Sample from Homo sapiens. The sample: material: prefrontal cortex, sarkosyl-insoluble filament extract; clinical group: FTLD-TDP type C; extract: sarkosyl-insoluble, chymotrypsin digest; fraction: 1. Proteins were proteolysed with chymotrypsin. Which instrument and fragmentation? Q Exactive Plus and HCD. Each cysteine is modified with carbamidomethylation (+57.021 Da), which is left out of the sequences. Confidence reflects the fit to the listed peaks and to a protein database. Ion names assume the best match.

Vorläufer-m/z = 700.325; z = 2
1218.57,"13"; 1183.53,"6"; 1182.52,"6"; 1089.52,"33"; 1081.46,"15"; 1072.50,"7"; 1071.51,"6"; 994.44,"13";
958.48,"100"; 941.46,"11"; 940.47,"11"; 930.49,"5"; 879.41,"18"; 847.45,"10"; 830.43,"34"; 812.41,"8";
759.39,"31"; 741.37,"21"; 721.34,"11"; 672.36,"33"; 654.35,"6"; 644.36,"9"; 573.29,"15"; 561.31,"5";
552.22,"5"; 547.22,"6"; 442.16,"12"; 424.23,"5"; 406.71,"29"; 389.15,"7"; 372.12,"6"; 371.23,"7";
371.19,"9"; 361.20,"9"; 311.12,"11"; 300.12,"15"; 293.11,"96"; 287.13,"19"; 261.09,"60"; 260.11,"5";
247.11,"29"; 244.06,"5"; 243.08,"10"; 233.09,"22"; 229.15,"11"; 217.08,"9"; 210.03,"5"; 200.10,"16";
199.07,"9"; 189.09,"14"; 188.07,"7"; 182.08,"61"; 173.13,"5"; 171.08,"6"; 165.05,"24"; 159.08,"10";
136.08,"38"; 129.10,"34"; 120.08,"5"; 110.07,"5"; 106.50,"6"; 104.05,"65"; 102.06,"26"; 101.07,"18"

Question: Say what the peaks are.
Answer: y1 +Y 182.08; y2 +E 311.12; y3 +M 442.16; b5 573.29; b6 +V 672.36; b7 +S 759.39; b8 +A 830.43; b9 +Q 958.48; b10 +M 1089.52; b11 +E 1218.57; y2-H2O 293.11; y4-H2O 552.22; b6-H2O 654.35; b7-H2O 741.37; b7-H2O^2+ 371.19; b8-H2O 812.41; b8-H2O^2+ 406.71; b9-H2O 940.47; b9-NH3 941.46; b10-H2O 1071.51; b10-NH3 1072.50; a6 644.36; a9 930.49; internal SA 159.08; internal ES-CO 189.09; internal ES-H2O 199.07; internal AQ 200.10; internal ES 217.08; internal ME-CO 233.09; internal ME-H2O 243.08; internal QM 260.11; internal ME 261.09; internal SAQ 287.13; internal QME 389.15; immonium Q 101.07; immonium E 102.06; immonium M 104.05; immonium Y 136.08

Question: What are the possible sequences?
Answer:
1. KLESDVSAQMEY (0.99)